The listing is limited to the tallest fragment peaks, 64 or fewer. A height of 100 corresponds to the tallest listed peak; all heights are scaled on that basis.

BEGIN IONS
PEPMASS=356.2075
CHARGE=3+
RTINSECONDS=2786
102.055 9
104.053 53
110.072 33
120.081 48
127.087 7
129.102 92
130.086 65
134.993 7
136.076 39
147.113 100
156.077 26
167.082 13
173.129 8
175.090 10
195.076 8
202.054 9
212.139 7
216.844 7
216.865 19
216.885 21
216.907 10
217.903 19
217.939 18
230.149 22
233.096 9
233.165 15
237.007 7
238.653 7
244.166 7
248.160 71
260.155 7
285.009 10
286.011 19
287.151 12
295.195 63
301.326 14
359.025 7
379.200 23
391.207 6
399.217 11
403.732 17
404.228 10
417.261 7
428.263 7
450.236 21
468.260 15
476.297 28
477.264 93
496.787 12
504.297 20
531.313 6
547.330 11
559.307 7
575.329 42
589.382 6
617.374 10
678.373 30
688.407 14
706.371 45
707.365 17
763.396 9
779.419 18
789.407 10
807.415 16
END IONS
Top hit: LFRSLAMTK
Assignment confidence: 99%
Modified residues: none
Molecular formula: C48H83N13O12S
Theoretical neutral mass: 1065.6005 Da
Mass error: +0.2 ppm
Share of listed intensity explained: 53%
Cleavages seen: 8 of 8
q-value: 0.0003
Measured neutral mass: 1065.601 Da
Fragment annotation: 147.11 y1, 477.26 y8^2+, 129.10 y1-18, 248.16 y2, 130.09 y1-17, 104.05 imm(M), 120.08 imm(F), 476.30 a4, 379.20 y3, 230.15 y2-18, 450.24 y4, 504.30 b4, 403.73 y7^2+, 468.26 y8-18^2+, 233.17 a2, 688.41 b6, 617.37 b5, 233.10 internal-MT, 417.26 b3, 428.26 internal-RSLA, 589.38 a5, 391.21 internal-FRS

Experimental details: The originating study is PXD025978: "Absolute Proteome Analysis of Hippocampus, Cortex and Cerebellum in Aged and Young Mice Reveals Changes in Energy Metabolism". The material is from Mus musculus. Recorded for this sample: strain: C57BL/10J; extract: SDS lysate, MED FASP LysC and trypsin digest. Proteolysis: trypsin. Instrument: Q Exactive HF; fragmentation: HCD.